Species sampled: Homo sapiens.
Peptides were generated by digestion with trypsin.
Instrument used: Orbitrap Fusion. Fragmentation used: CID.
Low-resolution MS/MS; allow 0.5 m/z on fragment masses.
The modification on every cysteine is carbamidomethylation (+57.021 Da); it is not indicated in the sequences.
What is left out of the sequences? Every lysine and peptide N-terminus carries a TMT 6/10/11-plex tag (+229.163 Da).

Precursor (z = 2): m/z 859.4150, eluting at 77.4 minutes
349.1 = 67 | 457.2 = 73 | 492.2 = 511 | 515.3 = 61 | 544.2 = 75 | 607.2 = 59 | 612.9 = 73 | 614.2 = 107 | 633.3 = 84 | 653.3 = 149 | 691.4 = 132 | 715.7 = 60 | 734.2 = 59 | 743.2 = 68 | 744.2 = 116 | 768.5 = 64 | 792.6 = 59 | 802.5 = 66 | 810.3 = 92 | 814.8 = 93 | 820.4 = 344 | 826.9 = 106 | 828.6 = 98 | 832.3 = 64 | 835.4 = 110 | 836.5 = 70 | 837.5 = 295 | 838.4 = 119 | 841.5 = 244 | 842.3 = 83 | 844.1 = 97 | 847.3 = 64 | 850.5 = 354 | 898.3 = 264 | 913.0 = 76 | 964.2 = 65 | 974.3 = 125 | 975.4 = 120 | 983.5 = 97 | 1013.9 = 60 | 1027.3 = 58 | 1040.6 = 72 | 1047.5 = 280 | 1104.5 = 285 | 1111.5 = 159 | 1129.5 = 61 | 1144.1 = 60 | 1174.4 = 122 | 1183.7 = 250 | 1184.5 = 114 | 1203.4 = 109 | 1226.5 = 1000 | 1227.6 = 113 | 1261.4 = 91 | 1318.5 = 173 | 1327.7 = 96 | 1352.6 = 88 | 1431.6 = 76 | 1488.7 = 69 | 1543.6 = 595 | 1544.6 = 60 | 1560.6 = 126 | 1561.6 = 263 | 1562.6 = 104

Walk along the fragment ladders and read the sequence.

The precursor ion at m/z 859.4150 carries charge 2+, so its neutral mass is 1716.815 Da.

y ladder (C-terminus first), start = water + proton (19.018):
y? 492.2: +473.2 = a gap, left open
y? 607.2: +115.0 = D
y? 898.3: +291.1 = possibly C(+57.02) + M, or Q + Y
y? 1027.3: +129.0 = E
y? 1174.4: +147.1 = F
y? 1261.4: +87.0 = S
y? 1318.5: +57.1 = G
y? 1431.6: +113.1 = L/I
From the final y ion to the whole peptide (MH+): 286.2 = G with the terminal +229.16

b series, read from the N-terminus, beginning at a proton (1.007):
b? 457.2: +456.2 = possibly A + R, or L/I + N, or Q + V, after taking off the terminal +229.16
b? 544.2: +87.0 = S
b? 691.4: +147.2 = F
b? 820.4: +129.0 = E
b? 983.5: +163.1 = Y
b? 1111.5: +128.0 = Q
b? 1226.5: +115.0 = D
b? 1327.7: +101.2 = T
b? 1543.6: +215.9 = possibly D + T, or E + S
From the last b ion to the whole peptide (MH+, less water): 156.2 = R

That gives GLGSFEYQDT[215.9]R; these steps do not settle the rest. Any L could be I.

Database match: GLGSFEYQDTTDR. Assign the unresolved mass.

Gap 215.9 -> TD (216.075)
The whole peptide comes to 1716.816 Da, against 1716.815 measured.

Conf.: 0.99
Fragment assignments: 457.2 is b3, 492.2 is y4, 544.2 is b4, 607.2 is y5, 691.4 is b5, 802.5 is b6-H2O, 820.4 is b6, 850.5 is parent-H2O++, 898.3 is y7, 983.5 is b7, 1027.3 is y8, 1111.5 is b8, 1174.4 is y9, 1226.5 is b9, 1227.6 is b9 M+1, 1261.4 is y10, 1318.5 is y11, 1327.7 is b10, 1431.6 is y12, 1543.6 is b12, 1544.6 is b12 M+1